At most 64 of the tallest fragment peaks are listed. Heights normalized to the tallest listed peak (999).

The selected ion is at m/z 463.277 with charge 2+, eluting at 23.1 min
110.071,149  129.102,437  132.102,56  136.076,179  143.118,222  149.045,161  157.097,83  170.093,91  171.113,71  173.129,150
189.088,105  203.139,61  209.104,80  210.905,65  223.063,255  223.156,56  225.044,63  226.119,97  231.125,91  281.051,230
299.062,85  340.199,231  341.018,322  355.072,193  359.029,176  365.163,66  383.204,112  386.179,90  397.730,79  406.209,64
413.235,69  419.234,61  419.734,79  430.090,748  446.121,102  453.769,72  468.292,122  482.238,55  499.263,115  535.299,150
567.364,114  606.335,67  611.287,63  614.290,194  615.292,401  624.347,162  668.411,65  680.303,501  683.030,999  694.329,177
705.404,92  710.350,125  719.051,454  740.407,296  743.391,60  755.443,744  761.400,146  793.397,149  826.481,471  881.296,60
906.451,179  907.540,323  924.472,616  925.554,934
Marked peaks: 110.071 (immonium H), 132.102 (y1), 143.118 (a2), 171.113 (b2), 203.139 (y2), 340.199 (y3), 397.730 (b8++), 468.292 (y4), 567.364 (y5), 668.411 (y6), 705.404 (b7-H2O), 755.443 (y7), 826.481 (y8), 925.554 (p)
ID: VASTVKHAL 99%
Calculated mass: 924.5393 Da
Protein: Solute carrier family 35 member E2B (SLC35E2B, P0CK96)
Position in protein: 328-336
Order not shown by the fragments: none

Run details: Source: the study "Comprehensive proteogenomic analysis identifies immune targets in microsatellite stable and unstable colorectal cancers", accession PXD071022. The sample analysed here came from Homo sapiens. Frozen tumour tissue was homogenised and lysed in CHAPS. MHC I complexes were immunoprecipitated with W6/32, eluted with acid and peptides desalted on C18 stage tips. Runs used a nanoLC Aurora 25 cm C18 column with a 106 min gradient on an Orbitrap Ascend in DDA mode. The sample: material: primary tumor tissue (colon); clinical group: colorectal signet ring cell carcinoma; extract: HLA class I peptides (W6/32 immunoprecipitation). No enzymatic digestion preceded the measurement of these peptides. Data acquired on Orbitrap Ascend.